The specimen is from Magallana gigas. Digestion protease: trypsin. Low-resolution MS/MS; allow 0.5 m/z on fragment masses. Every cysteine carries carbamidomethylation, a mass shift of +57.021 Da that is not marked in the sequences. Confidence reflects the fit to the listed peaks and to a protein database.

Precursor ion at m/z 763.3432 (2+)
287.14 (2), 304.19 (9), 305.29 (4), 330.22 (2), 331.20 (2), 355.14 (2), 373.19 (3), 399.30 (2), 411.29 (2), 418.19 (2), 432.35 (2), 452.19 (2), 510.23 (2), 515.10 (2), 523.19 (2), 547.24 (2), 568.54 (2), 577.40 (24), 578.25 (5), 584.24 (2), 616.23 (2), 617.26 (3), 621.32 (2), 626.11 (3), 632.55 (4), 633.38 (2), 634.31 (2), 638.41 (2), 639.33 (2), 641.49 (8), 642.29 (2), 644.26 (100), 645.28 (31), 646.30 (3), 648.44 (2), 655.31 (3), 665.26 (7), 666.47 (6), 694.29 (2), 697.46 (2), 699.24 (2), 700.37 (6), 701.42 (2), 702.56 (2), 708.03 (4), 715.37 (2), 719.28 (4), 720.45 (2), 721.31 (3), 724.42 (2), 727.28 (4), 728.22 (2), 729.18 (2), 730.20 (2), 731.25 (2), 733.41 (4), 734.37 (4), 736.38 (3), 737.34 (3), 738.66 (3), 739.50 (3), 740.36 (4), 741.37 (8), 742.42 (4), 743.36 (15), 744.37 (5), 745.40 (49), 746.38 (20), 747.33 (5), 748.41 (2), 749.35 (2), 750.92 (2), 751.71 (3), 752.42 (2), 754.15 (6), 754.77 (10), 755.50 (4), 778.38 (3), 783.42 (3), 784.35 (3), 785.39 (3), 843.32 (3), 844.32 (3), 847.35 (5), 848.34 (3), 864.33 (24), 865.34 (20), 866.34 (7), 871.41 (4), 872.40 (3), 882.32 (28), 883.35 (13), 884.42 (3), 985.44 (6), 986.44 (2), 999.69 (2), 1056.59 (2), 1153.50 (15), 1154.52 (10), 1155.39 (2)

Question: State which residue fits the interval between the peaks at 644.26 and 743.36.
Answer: Delta = 99.10; match: valine (V) (residue mass 99.07).

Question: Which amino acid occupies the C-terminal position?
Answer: It is arginine (R).

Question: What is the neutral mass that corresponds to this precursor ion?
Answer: First m/z − 1.00728, then × 2: 1524.672 Da.

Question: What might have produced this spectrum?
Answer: EDQPANQVPEQDR (fairly high, 90%)

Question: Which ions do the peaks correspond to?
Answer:
355.14 b3-H2O
373.19 b3
418.19 y3
523.19 b5-H2O
547.24 y4
577.40 y10++
644.26 y5
645.28 y5 13C
655.31 b6
743.36 y6
744.37 y6 13C
783.42 b7
864.33 b8-H2O
871.41 y7
882.32 b8
883.35 b8 13C
985.44 y8
986.44 y8 13C
1153.50 y10
1154.52 y10 13C

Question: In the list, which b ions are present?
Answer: b3, b6, b7 and b8.